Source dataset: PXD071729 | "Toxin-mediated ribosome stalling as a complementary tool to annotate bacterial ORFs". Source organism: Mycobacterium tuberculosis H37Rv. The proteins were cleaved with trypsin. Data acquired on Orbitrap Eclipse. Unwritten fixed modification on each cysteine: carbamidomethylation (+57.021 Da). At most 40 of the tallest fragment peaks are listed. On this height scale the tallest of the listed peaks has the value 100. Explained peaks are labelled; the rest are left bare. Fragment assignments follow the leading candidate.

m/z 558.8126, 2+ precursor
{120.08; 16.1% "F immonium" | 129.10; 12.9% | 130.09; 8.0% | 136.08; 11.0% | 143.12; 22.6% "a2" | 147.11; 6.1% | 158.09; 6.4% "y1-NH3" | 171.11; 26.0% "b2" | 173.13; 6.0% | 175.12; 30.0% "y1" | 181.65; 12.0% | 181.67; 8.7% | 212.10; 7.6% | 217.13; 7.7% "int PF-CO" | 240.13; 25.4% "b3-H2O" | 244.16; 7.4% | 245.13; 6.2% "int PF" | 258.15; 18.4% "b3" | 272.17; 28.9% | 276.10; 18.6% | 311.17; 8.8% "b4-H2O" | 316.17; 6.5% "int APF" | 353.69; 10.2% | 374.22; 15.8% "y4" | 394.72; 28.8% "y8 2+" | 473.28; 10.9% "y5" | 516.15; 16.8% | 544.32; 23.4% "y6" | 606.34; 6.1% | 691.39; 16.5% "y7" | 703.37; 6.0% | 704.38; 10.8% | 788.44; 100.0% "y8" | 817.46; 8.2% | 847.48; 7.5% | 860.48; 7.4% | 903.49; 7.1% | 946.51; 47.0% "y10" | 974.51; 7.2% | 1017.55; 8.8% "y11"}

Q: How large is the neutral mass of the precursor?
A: 1115.611 Da, calculated as (m/z − 1.00728) × 2.

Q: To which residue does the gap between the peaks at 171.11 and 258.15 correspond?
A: Taking the difference yields 87.04, in agreement with serine (S), residue mass 87.03.

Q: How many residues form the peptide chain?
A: It contains 12 residues.

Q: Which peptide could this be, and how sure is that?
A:
#1 VASAPFAVGAAR (prob. 0.99)